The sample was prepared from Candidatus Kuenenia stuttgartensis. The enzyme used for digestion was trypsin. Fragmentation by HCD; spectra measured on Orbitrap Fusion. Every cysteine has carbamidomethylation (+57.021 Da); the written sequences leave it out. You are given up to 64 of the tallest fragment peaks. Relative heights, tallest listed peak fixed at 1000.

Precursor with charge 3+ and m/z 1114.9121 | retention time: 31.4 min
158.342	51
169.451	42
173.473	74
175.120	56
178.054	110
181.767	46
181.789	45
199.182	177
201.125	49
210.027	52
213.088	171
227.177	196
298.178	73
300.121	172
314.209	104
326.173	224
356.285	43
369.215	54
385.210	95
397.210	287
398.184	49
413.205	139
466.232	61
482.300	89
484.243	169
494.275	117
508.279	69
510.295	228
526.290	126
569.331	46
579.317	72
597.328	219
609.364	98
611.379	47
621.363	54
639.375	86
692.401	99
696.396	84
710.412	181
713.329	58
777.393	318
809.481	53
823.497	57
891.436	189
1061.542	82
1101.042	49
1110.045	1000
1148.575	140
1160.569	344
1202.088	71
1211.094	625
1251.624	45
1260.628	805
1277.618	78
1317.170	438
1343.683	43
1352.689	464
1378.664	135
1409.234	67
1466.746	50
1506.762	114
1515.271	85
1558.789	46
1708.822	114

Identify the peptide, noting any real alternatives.
1) LLSPDIAIVTTPGGWISDKTESGINPGEGYVR [firm, 99%]

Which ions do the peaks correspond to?
175.120 is y1, 199.182 is a2, 201.125 is int(LS), 213.088 is int(PD), 227.177 is b2, 298.178 is int(LSP), 300.121 is int(SPD), 314.209 is b3, 326.173 is int(PDI), 397.210 is int(PDIA), 398.184 is int(PGGW), 413.205 is int(LSPD), 494.275 is y4, 508.279 is b5-H2O, 510.295 is int(PDIAI), 526.290 is b5, 609.364 is int(PDIAIV), 611.379 is a6, 621.363 is b6-H2O, 639.375 is b6, 692.401 is b7-H2O, 710.412 is b7, 777.393 is y7, 823.497 is b8, 891.436 is y8, 1061.542 is y10, 1101.042 is y21-H2O++, 1110.045 is y21++, 1148.575 is y11, 1160.569 is y22++, 1202.088 is y23-H2O++, 1211.094 is y23++, 1251.624 is y24-H2O++, 1260.628 is y24++, 1277.618 is y12, 1317.170 is y25++, 1343.683 is y26-H2O++, 1352.689 is y26++, 1378.664 is y13, 1409.234 is y27++, 1466.746 is y28++, 1506.762 is y14, 1515.271 is y29++, 1558.789 is y30++, 1708.822 is y16